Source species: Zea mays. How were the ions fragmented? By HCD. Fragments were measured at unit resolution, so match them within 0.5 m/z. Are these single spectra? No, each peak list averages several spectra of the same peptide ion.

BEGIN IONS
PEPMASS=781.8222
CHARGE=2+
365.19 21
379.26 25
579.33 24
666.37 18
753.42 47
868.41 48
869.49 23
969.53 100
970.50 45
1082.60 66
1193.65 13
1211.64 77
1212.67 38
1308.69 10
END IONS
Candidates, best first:
- SS[Phospho]PELTDSSAEGFR, more likely than not, 70%
- S[Phospho]SPELTDSSAEGFR, less likely, 30%
The peaks do not settle the modification site.
Labelled peaks (best match): 379.26 (y3+); 579.33 (y5+); 666.37 (y6+); 753.42 (y7+); 868.41 (y8+); 869.49 (y8+ 13C); 969.53 (y9+); 970.50 (y9+ 13C); 1082.60 (y10+); 1193.65 (y11-H2O+); 1211.64 (y11+); 1212.67 (y11+ 13C); 1308.69 (y12+)